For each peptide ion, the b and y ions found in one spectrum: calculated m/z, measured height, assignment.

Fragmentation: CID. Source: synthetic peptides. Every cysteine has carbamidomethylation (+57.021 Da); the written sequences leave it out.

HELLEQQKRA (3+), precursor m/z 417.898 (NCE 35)
[
	Mz: 246.156 abundance: 13 ion: y2
	Mz: 251.658 abundance: 3 ion: y4^2
	Mz: 267.109 abundance: 16 ion: b2
	Mz: 311.663 abundance: 29 ion: b5^2
	Mz: 315.688 abundance: 29 ion: y5^2
	Mz: 374.251 abundance: 39 ion: y3
	Mz: 375.693 abundance: 6 ion: b6^2
	Mz: 380.193 abundance: 23 ion: b3
	Mz: 436.751 abundance: 19 ion: y7^2
	Mz: 493.277 abundance: 100 ion: b4
	Mz: 502.310 abundance: 45 ion: y4
	Mz: 503.769 abundance: 13 ion: b8^2
	Mz: 557.814 abundance: 100 ion: y9^2
	Mz: 581.820 abundance: 29 ion: b9^2
	Mz: 622.320 abundance: 29 ion: b5
	Mz: 630.368 abundance: 6 ion: y5
]

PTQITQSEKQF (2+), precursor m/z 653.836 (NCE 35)
[
	Mz: 199.108 abundance: 2 ion: b2
	Mz: 294.145 abundance: 8 ion: y2
	Mz: 327.166 abundance: 23 ion: b3
	Mz: 422.240 abundance: 16 ion: y3
	Mz: 440.250 abundance: 24 ion: b4
	Mz: 490.756 abundance: 2 ion: y8^2
	Mz: 507.267 abundance: 4 ion: b9^2
	Mz: 541.298 abundance: 15 ion: b5
	Mz: 551.282 abundance: 8 ion: y4
	Mz: 554.785 abundance: 4 ion: y9^2
	Mz: 571.296 abundance: 100 ion: b10^2
	Mz: 605.309 abundance: 11 ion: y10^2
	Mz: 638.314 abundance: 31 ion: y5
	Mz: 669.357 abundance: 19 ion: b6
	Mz: 756.389 abundance: 8 ion: b7
	Mz: 766.373 abundance: 12 ion: y6
	Mz: 867.421 abundance: 58 ion: y7
	Mz: 885.431 abundance: 19 ion: b8
	Mz: 980.505 abundance: 23 ion: y8
	Mz: 1013.526 abundance: 63 ion: b9
	Mz: 1108.563 abundance: 17 ion: y9
	Mz: 1141.585 abundance: 2 ion: b10
	Mz: 1209.611 abundance: 4 ion: y10
]

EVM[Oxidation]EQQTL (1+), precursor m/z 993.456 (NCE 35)
[
	Mz: 361.208 abundance: 2 ion: y3
	Mz: 376.154 abundance: 6 ion: b3
	Mz: 489.267 abundance: 6 ion: y4
	Mz: 505.196 abundance: 6 ion: b4
	Mz: 618.309 abundance: 5 ion: y5
	Mz: 633.255 abundance: 33 ion: b5
	Mz: 761.313 abundance: 72 ion: b6
	Mz: 765.345 abundance: 22 ion: y6
	Mz: 862.361 abundance: 100 ion: b7
	Mz: 864.413 abundance: 1 ion: y7
]

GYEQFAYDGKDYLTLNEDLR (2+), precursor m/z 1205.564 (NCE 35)
[
	Mz: 403.230 abundance: 4 ion: y3
	Mz: 478.193 abundance: 2 ion: b4
	Mz: 532.273 abundance: 2 ion: y4
	Mz: 580.256 abundance: 2 ion: b10^2
	Mz: 625.262 abundance: 6 ion: b5
	Mz: 626.314 abundance: 3 ion: y10^2
	Mz: 646.315 abundance: 19 ion: y5
	Mz: 696.299 abundance: 9 ion: b6
	Mz: 718.873 abundance: 3 ion: y12^2
	Mz: 759.400 abundance: 18 ion: y6
	Mz: 776.386 abundance: 2 ion: y13^2
	Mz: 857.918 abundance: 4 ion: y14^2
	Mz: 859.362 abundance: 11 ion: b7
	Mz: 860.447 abundance: 55 ion: y7
	Mz: 893.436 abundance: 6 ion: y15^2
	Mz: 939.931 abundance: 2 ion: b16^2
	Mz: 966.971 abundance: 15 ion: y16^2
	Mz: 973.531 abundance: 23 ion: y8
	Mz: 974.389 abundance: 25 ion: b8
	Mz: 1031.411 abundance: 18 ion: b9
	Mz: 1095.521 abundance: 13 ion: y18^2
	Mz: 1118.508 abundance: 3 ion: b19^2
	Mz: 1136.595 abundance: 56 ion: y9
	Mz: 1159.505 abundance: 5 ion: b10
	Mz: 1177.053 abundance: 6 ion: y19^2
	Mz: 1251.622 abundance: 53 ion: y10
	Mz: 1274.532 abundance: 26 ion: b11
	Mz: 1379.717 abundance: 11 ion: y11
	Mz: 1436.738 abundance: 100 ion: y12
	Mz: 1437.596 abundance: 79 ion: b12
	Mz: 1550.680 abundance: 14 ion: b13
	Mz: 1551.765 abundance: 52 ion: y13
	Mz: 1651.728 abundance: 6 ion: b14
	Mz: 1714.828 abundance: 32 ion: y14
	Mz: 1764.812 abundance: 8 ion: b15
	Mz: 1785.865 abundance: 20 ion: y15
	Mz: 1878.854 abundance: 2 ion: b16
	Mz: 1932.934 abundance: 5 ion: y16
]

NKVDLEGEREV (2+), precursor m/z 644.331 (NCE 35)
[
	Mz: 243.145 abundance: 17 ion: b2
	Mz: 342.214 abundance: 29 ion: b3
	Mz: 403.230 abundance: 12 ion: y3
	Mz: 457.241 abundance: 16 ion: b4
	Mz: 521.270 abundance: 7 ion: b9^2
	Mz: 532.273 abundance: 4 ion: y4
	Mz: 570.325 abundance: 11 ion: b5
	Mz: 585.791 abundance: 22 ion: b10^2
	Mz: 587.309 abundance: 20 ion: y10^2
	Mz: 589.294 abundance: 43 ion: y5
	Mz: 699.367 abundance: 15 ion: b6
	Mz: 718.337 abundance: 31 ion: y6
	Mz: 756.389 abundance: 2 ion: b7
	Mz: 831.421 abundance: 37 ion: y7
	Mz: 885.431 abundance: 6 ion: b8
	Mz: 946.448 abundance: 100 ion: y8
	Mz: 1041.532 abundance: 1 ion: b9
	Mz: 1045.516 abundance: 71 ion: y9
]

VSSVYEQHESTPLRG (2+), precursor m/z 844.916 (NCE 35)
[
	Mz: 274.140 abundance: 1 ion: b3
	Mz: 345.224 abundance: 5 ion: y3
	Mz: 442.277 abundance: 74 ion: y4
	Mz: 448.733 abundance: 4 ion: y8^2
	Mz: 512.762 abundance: 4 ion: y9^2
	Mz: 530.241 abundance: 5 ion: b9^2
	Mz: 536.271 abundance: 3 ion: b5
	Mz: 543.325 abundance: 27 ion: y5
	Mz: 577.283 abundance: 5 ion: y10^2
	Mz: 624.281 abundance: 1 ion: b11^2
	Mz: 630.357 abundance: 79 ion: y6
	Mz: 658.815 abundance: 62 ion: y11^2
	Mz: 665.314 abundance: 4 ion: b6
	Mz: 672.807 abundance: 2 ion: b12^2
	Mz: 708.349 abundance: 27 ion: y12^2
	Mz: 729.349 abundance: 7 ion: b13^2
	Mz: 751.865 abundance: 66 ion: y13^2
	Mz: 759.400 abundance: 67 ion: y7
	Mz: 793.373 abundance: 16 ion: b7
	Mz: 795.381 abundance: 54 ion: y14^2
	Mz: 807.400 abundance: 62 ion: b14^2
	Mz: 896.458 abundance: 100 ion: y8
	Mz: 930.432 abundance: 29 ion: b8
	Mz: 1024.517 abundance: 65 ion: y9
	Mz: 1059.474 abundance: 48 ion: b9
	Mz: 1146.506 abundance: 21 ion: b10
	Mz: 1153.560 abundance: 62 ion: y10
	Mz: 1247.554 abundance: 36 ion: b11
	Mz: 1316.623 abundance: 55 ion: y11
	Mz: 1415.691 abundance: 5 ion: y12
	Mz: 1457.691 abundance: 5 ion: b13
	Mz: 1502.723 abundance: 3 ion: y13
]

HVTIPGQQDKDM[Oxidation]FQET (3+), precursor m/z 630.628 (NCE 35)
[
	Mz: 451.266 abundance: 18 ion: b4
	Mz: 548.319 abundance: 18 ion: b5
	Mz: 552.793 abundance: 12 ion: b10^2
	Mz: 610.307 abundance: 12 ion: b11^2
	Mz: 683.825 abundance: 18 ion: b12^2
	Mz: 757.359 abundance: 29 ion: b13^2
	Mz: 821.388 abundance: 100 ion: b14^2
	Mz: 827.375 abundance: 12 ion: y14^2
	Mz: 885.909 abundance: 59 ion: b15^2
]

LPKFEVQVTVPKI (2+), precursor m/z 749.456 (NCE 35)
[
	Mz: 260.197 abundance: 4 ion: y2
	Mz: 339.239 abundance: 7 ion: b3
	Mz: 357.250 abundance: 52 ion: y3
	Mz: 456.318 abundance: 10 ion: y4
	Mz: 486.307 abundance: 6 ion: b4
	Mz: 557.366 abundance: 9 ion: y5
	Mz: 615.350 abundance: 6 ion: b5
	Mz: 644.387 abundance: 80 ion: y11^2
	Mz: 656.434 abundance: 6 ion: y6
	Mz: 683.908 abundance: 22 ion: b12^2
	Mz: 692.914 abundance: 53 ion: y12^2
	Mz: 714.419 abundance: 9 ion: b6
	Mz: 784.493 abundance: 8 ion: y7
	Mz: 842.477 abundance: 7 ion: b7
	Mz: 883.561 abundance: 10 ion: y8
	Mz: 941.545 abundance: 14 ion: b8
	Mz: 1012.604 abundance: 16 ion: y9
	Mz: 1042.593 abundance: 15 ion: b9
	Mz: 1141.662 abundance: 100 ion: b10
	Mz: 1159.672 abundance: 27 ion: y10
	Mz: 1238.714 abundance: 1 ion: b11
	Mz: 1287.767 abundance: 8 ion: y11
]

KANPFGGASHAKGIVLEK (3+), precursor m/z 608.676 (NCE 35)
[
	Mz: 200.139 abundance: 2 ion: b2
	Mz: 276.155 abundance: 4 ion: y2
	Mz: 279.655 abundance: 2 ion: b5^2
	Mz: 301.200 abundance: 1 ion: y5^2
	Mz: 314.182 abundance: 3 ion: b3
	Mz: 372.195 abundance: 1 ion: b8^2
	Mz: 389.239 abundance: 6 ion: y3
	Mz: 411.235 abundance: 1 ion: b4
	Mz: 429.276 abundance: 3 ion: y8^2
	Mz: 484.241 abundance: 13 ion: b10^2
	Mz: 488.308 abundance: 5 ion: y4
	Mz: 497.806 abundance: 9 ion: y9^2
	Mz: 519.759 abundance: 16 ion: b11^2
	Mz: 541.322 abundance: 3 ion: y10^2
	Mz: 558.303 abundance: 3 ion: b5
	Mz: 576.840 abundance: 4 ion: y11^2
	Mz: 583.807 abundance: 17 ion: b12^2
	Mz: 601.392 abundance: 3 ion: y5
	Mz: 633.862 abundance: 16 ion: y13^2
	Mz: 658.413 abundance: 20 ion: y6
	Mz: 668.860 abundance: 4 ion: b14^2
	Mz: 672.346 abundance: 2 ion: b7
	Mz: 707.396 abundance: 7 ion: y14^2
	Mz: 718.394 abundance: 9 ion: b15^2
	Mz: 743.383 abundance: 5 ion: b8
	Mz: 755.922 abundance: 100 ion: y15^2
	Mz: 774.936 abundance: 22 ion: b16^2
	Mz: 786.508 abundance: 18 ion: y7
	Mz: 812.944 abundance: 55 ion: y16^2
	Mz: 830.416 abundance: 14 ion: b9
	Mz: 839.457 abundance: 47 ion: b17^2
	Mz: 848.462 abundance: 90 ion: y17^2
	Mz: 857.545 abundance: 13 ion: y8
	Mz: 967.474 abundance: 4 ion: b10
	Mz: 994.604 abundance: 2 ion: y9
	Mz: 1038.512 abundance: 4 ion: b11
	Mz: 1081.636 abundance: 2 ion: y10
	Mz: 1266.716 abundance: 2 ion: y13
]